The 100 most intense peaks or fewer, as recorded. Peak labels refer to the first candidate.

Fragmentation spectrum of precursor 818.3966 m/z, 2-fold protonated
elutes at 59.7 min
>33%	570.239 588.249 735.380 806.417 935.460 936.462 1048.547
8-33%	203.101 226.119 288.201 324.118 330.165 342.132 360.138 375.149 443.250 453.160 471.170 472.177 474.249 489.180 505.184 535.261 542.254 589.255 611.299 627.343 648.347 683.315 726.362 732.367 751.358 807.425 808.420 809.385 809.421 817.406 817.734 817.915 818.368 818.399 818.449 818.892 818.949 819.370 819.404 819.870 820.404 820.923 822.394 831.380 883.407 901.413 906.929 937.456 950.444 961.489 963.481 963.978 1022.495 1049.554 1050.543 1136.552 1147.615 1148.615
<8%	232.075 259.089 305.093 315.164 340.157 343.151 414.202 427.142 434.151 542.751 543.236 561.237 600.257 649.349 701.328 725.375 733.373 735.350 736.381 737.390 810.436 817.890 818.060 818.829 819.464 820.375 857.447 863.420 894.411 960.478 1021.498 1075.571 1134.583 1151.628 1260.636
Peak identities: 935.46 [y8]; 1048.55 [y9]; 588.25 [b5]; 806.42 [y7]; 936.46 [y8 13C]; 570.24 [b5-18]; 735.38 [y6]; 471.17 [b4-18]; 489.18 [b4]; 807.43 [y7 13C]; 1049.55 [y9 13C]; 1147.62 [y10]; 818.40 [parent(2+)]; 648.35 [y5]; 1148.62 [y10 13C]; 472.18 [b4-18 13C]; 535.26 [y4]; 342.13 [b3-18]; 360.14 [b3]; 330.17 [TEV internal]; 589.26 [b5 13C]; 901.41 [b8]; 809.39 [parent-18(2+)]; 288.20 [y2]; 443.25 [TEVL internal]; 883.41 [b8-18]; 683.32 [b6-18]; 259.09 [b2]; 649.35 [y5 13C]; 736.38 [y6 13C]; 701.33 [b6]
Likeliest peptide: EETEVLEASLC(+57.02)SLR, probability 99%
Mods: carbamidomethylation on C11
Theoretical neutral mass: 1634.7822 Da
Precursor error: -2.1 ppm
Matched intensity: 52%
Bond coverage: 10 of 13
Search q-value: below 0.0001
Taxon: Homo sapiens

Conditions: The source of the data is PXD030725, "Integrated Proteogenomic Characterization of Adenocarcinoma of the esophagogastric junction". The sample was prepared from Homo sapiens. Experimental condition: material: esophagogastric junction tissue. Protein digestion was performed with trypsin. The spectra were recorded on autoflex.